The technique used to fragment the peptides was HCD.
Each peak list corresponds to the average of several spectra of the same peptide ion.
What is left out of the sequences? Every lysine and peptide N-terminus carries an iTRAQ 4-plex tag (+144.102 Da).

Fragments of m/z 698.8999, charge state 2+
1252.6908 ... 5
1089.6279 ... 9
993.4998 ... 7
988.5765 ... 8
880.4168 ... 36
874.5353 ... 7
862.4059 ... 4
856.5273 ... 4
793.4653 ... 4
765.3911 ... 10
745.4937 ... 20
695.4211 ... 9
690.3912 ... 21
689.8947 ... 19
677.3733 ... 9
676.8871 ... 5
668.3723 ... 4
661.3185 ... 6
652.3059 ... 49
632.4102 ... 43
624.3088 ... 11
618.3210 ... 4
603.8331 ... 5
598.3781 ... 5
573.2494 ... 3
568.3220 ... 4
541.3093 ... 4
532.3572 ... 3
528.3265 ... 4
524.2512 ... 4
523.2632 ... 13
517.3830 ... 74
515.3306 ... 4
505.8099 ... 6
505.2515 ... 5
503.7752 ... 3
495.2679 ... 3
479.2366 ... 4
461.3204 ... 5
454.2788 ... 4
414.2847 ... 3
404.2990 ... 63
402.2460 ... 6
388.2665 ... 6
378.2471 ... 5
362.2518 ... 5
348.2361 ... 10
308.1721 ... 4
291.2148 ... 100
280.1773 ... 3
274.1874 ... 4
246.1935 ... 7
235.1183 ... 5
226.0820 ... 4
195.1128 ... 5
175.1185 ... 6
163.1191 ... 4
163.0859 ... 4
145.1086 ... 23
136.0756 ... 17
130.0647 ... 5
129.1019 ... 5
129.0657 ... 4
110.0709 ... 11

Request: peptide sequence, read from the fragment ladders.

Precursor at m/z 698.8999 and 2+, hence neutral mass 1395.785 Da.

y series, C-terminal residue first, counted from water plus a proton (19.018):
y1 291.2148: +272.1970 = K(+144.10)
y2 404.2990: +113.0842 = L/I
y3 517.3830: +113.0840 = L/I
y4 632.4102: +115.0272 = D
y5 745.4937: +113.0835 = L/I
y6 874.5353: +129.0416 = E
y7 988.5765: +114.0412 = N
y8 1089.6279: +101.0514 = T
Difference between MH+ and the last y ion: 307.16 = Y with the terminal +144.10

From a start of one proton (1.007), the b ions read from the N-terminal end:
b1 308.1721: +307.1648 = Y with the terminal +144.10
b3 523.2632: +215.0911 = a gap that may be N + T, or Q + S (this step gives no order)
b4 652.3059: +129.0427 = E
b5 765.3911: +113.0852 = L/I
b6 880.4168: +115.0257 = D
b7 993.4998: +113.0830 = L/I
End of the b ladder to MH+ - H2O: 385.28 = a gap that may be K(+144.10) + L/I (this step gives no order)

The sequence assigned to this spectrum is YTNEIDLLK, and its computed mass is 1395.785 Da. Note that the steps do not separate L from I.

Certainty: 99%
Marked peaks:
  136.0756 Y immonium
  145.1086 tag ion
  274.1874 y1-NH3
  280.1773 a1
  291.2148 y1
  308.1721 b1
  404.2990 y2
  495.2679 a3
  505.2515 b3-H2O
  517.3830 y3
  523.2632 b3
  624.3088 a4
  632.4102 y4
  652.3059 b4
  689.8947 parent-H2O++
  690.3912 parent-NH3++
  745.4937 y5
  765.3911 b5
  856.5273 y6-H2O
  862.4059 b6-H2O
  874.5353 y6
  880.4168 b6
  988.5765 y7
  993.4998 b7
  1089.6279 y8